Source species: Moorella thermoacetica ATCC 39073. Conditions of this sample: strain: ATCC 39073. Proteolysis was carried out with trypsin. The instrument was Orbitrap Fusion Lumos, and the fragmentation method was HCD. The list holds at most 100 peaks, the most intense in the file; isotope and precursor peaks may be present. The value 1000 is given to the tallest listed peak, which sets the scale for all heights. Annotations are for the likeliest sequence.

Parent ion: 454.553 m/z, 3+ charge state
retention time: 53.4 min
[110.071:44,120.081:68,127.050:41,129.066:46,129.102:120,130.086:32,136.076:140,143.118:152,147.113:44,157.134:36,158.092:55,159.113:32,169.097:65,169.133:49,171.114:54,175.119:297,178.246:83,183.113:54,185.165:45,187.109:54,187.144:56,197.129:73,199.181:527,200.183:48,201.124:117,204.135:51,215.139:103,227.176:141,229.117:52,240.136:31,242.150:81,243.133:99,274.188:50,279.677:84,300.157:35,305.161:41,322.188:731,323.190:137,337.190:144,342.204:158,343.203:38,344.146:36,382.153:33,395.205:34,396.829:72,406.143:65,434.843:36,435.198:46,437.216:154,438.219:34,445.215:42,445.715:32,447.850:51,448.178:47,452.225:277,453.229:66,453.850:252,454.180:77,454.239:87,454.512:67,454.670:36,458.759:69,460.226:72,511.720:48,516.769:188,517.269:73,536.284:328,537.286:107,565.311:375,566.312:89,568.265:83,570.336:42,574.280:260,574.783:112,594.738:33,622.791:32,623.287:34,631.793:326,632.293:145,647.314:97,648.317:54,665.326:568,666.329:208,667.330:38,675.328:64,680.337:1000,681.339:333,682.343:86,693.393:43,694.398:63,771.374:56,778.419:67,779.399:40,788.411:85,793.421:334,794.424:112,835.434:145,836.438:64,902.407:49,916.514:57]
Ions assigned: 175.119 y1 +R, 279.677 y4²⁺ +LNR, 337.190 y5²⁺ +D, 788.411 y6 +D, 460.226 y7²⁺ +M, 516.769 y8²⁺ +L, 574.280 y9²⁺ +D, 631.793 y10²⁺ +D, 158.092 y1-NH3, 771.374 y6-NH3, 902.407 y7-NH3, 622.791 y10-H2O²⁺, 623.287 y10-NH3²⁺, 187.109 a2, 517.269 y8²⁺+i, 574.783 y9²⁺+i, 632.293 y10²⁺+i
Hits:
#1 VDDLMDDLNRR (confident, 99%)
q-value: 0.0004
Neutral mass: 1360.637 Da
Residues whose order the peaks leave open: L8-R10